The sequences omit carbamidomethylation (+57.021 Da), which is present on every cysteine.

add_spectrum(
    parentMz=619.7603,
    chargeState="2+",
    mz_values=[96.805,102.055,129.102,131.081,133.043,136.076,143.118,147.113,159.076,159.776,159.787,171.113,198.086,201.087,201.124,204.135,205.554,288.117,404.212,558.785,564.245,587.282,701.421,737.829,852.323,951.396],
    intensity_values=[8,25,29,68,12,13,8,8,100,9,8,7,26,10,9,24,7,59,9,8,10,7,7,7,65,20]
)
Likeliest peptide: SAEVCQCAEGK, very strong
Monoisotopic mass: 1237.5067 Da; Precursor mass error: -0.5 ppm; Intensity explained: 78%; Backbone bonds with an ion: 7 of 10; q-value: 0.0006; Specificity: one end was not made by the enzyme; Order not shown by the fragments: S1-A2, C5-Q6, A8-E9
Peak labels:
  102.055 Imm-E
  129.102 y1-H2O
  131.081 a2
  133.043 Imm-C(cam)
  147.113 y1
  159.076 b2
  201.087 int AE
  204.135 y2
  288.117 b3
  404.212 y4
  564.245 y5
  852.323 y7
  951.396 y8

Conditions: Sample organism: Homo sapiens. Recorded for this sample: material: cerebrospinal fluid. The protease used was trypsin. MS/MS acquired on Q Exactive. Fragments with a clear isotope pattern were recalculated as singly charged ions.